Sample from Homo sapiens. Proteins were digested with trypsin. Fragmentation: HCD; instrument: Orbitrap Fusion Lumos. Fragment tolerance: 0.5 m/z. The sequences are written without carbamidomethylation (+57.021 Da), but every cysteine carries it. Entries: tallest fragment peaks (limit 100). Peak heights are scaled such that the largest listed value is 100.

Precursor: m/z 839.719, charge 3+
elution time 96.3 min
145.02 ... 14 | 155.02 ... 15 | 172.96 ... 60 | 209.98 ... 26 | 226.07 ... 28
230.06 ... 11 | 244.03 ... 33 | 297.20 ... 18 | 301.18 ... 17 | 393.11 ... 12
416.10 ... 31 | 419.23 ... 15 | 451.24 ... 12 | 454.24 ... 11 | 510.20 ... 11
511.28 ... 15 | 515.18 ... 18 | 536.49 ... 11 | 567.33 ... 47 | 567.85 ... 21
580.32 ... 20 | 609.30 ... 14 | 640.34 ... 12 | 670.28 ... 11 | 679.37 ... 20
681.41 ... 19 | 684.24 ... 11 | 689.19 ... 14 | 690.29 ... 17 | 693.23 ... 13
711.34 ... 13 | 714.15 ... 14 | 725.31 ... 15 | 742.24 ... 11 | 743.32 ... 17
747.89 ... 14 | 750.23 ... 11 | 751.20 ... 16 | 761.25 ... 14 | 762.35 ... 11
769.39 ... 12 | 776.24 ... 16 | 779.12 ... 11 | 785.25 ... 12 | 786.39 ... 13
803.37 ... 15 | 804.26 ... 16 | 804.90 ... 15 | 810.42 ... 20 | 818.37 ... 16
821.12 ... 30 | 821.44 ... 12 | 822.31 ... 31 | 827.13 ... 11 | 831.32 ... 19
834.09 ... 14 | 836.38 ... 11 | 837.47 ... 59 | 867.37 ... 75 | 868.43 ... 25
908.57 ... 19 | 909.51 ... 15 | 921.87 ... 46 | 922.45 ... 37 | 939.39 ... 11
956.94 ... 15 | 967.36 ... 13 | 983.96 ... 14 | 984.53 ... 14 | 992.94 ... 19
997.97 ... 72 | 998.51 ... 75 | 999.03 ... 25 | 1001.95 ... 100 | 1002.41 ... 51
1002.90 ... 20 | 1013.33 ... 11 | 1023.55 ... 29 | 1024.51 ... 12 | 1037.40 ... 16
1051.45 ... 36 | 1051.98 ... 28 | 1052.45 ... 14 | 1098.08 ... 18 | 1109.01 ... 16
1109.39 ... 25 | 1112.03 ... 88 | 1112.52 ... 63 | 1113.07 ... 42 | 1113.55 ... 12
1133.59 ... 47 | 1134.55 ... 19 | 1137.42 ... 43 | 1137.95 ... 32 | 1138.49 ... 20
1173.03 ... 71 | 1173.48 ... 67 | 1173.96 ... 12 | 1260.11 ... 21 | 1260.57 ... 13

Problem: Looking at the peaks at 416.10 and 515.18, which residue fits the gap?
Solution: Difference 99.08, in line with valine (V) (residue mass 99.07).

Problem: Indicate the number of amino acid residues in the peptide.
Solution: A total of 22 residues.

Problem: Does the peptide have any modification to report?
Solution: Yes, specifically carbamylation on the N-terminus.

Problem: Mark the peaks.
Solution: 451.24 [y3 +YLR], 580.32 [y4 +E], 679.37 [y5 +V], 810.42 [y6 +M], 867.37 [y7 +G], 1023.55 [y9 +GV], 1138.49 [y10 +D], 804.90 [y14^2+], 921.87 [y16^2+ +YA], 1001.95 [y17^2+ +C], 1051.45 [y18^2+ +V], 1109.01 [y19^2+ +D], 1137.42 [y20^2+ +G], 1173.03 [y21^2+ +A], 172.96 [b1 +[Carbamyl]-E], 244.03 [b2 +A], 416.10 [b4 +GD], 515.18 [b5 +V], 690.29 [b12^2+], 776.24 [b14^2+ +DG], 681.41 [b12-H2O^2+], 145.02 [a1], 226.07 [b2-H2O or y3^2+], 747.89 [b13^2+ or y13^2+], 868.43 [y7 13C], 1024.51 [y9 13C]

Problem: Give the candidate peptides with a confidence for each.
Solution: [Carbamyl]-EAGDVCYADVQKDGVGMVEYLR 0.90

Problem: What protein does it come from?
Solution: Serine/arginine-rich splicing factor 9 (SRSF9, Q13242), residues 133 to 154.

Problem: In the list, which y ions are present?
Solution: y3, y4, y5, y6, y7, y9, y10, y14, y16, y17, y18, y19, y20 and y21.

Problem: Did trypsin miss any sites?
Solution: The count is 1, after K12.